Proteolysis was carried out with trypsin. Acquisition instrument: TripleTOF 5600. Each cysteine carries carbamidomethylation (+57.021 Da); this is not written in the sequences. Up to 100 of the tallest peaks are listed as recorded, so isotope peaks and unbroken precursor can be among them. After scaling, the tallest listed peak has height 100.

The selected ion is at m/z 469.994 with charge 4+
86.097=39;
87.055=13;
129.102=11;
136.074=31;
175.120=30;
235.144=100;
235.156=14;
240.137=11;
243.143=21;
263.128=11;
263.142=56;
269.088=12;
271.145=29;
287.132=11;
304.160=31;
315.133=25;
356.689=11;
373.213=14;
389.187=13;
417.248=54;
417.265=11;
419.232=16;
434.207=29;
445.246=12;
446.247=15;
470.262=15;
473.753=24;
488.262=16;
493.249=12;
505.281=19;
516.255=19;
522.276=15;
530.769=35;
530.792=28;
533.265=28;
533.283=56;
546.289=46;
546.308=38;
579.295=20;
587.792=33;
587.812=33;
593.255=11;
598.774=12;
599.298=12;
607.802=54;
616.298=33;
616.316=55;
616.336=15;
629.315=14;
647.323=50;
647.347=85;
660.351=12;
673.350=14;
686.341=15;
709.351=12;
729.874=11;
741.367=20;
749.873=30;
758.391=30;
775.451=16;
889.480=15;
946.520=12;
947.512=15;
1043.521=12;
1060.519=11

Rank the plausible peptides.
VYVGNLGNNGNKTELER
Match probability: 0.99

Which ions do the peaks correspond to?
175.12: y1, 304.16: y2, 417.25: y3, 546.29: y4, 647.35: y5, 889.48: y7, 445.25: y7(2+), 946.52: y8, 473.75: y8(2+), 1060.52: y9, 530.77: y9(2+), 587.79: y10(2+), 616.30: y11(2+), 729.87: y13(2+), 758.39: y14(2+), 263.14: b2, 419.23: b4, 533.27: b5, 287.13: y2-NH3, 629.32: y5-H2O, 1043.52: y9-NH3, 579.30: y10-NH3(2+), 607.80: y11-NH3(2+), 749.87: y14-NH3(2+), 516.26: b5-NH3, 686.34: b7-NH3, 235.14: a2, 505.28: a5, 434.21: internal YVGN, 86.10: Imm-L/I, 87.06: Imm-N, 136.07: Imm-Y